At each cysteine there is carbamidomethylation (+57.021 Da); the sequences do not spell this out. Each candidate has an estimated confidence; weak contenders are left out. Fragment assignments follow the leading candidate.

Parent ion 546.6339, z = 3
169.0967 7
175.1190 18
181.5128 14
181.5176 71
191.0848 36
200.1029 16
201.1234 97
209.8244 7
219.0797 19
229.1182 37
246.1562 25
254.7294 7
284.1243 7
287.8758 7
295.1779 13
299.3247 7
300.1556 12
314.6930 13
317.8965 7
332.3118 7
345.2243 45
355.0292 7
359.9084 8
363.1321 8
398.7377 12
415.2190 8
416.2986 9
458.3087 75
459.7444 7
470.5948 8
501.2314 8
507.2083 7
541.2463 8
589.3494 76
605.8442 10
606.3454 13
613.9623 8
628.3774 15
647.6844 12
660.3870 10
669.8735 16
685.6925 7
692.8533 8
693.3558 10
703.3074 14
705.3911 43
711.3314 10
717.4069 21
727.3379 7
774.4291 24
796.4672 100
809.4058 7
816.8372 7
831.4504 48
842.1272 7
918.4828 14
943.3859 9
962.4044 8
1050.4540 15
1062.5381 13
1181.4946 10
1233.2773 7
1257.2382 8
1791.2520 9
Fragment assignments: 175.1190 = y1 +R, 416.2986 = y3 +LK, 628.3774 = y5 +PD, 314.6930 = y5^2+, 796.4672 = y7 +PA, 398.7377 = y7^2+, 605.8442 = y11^2+, 669.8735 = y12^2+ +Q, 705.3911 = y13^2+ +A, 470.5948 = y13^3+, 229.1182 = b2 +DI, 300.1556 = b3 +A, 711.3314 = b7-H2O, 201.1234 = a2, 284.1243 = int(APD), 415.2190 = int(ATEI), 606.3454 = y11^2+ isotope
Peptide: DIAQATEIPAPDLKR (prob. 99%)
Mods: none | Explained intensity: 36% | Cleavages seen: 7 of 14 | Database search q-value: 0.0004 | Species: Chlamydomonas reinhardtii | Order not shown by the fragments: D1-I2, A5-I8, P9-A10, P11-D12, L13-K14
Probably co-isolated: SMGSTLGSSGGGAMLVAR, charge 3, m/z 546.94; its peaks: 219.0797 = b2, 246.1562 = y2, 345.2243 = y3, 363.1321 = b4, 458.3087 = y4, 589.3494 = y5, 660.3870 = y6, 717.4069 = y7, 774.4291 = y8, 831.4504 = y9, 918.4828 = y10, 1050.4540 = b13, 1062.5381 = y12, 1181.4946 = b14

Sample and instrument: The sample was obtained from Chlamydomonas reinhardtii. Sample details: strain: CC-4422 (dhc1b-3, mt+); genotype: dhc1b-3 temperature-sensitive dynein-2 heavy chain mutant; material: cilia; treatment: 34 °C for 10 hours, in situ DSSO cross-linking; medium: Tris-acetate-phosphate (TAP); extract: DSSO cross-linked peptides, size exclusion chromatography fraction; fraction: SEC C4. Proteins were proteolysed with trypsin. Mass spectrometer: Orbitrap Eclipse.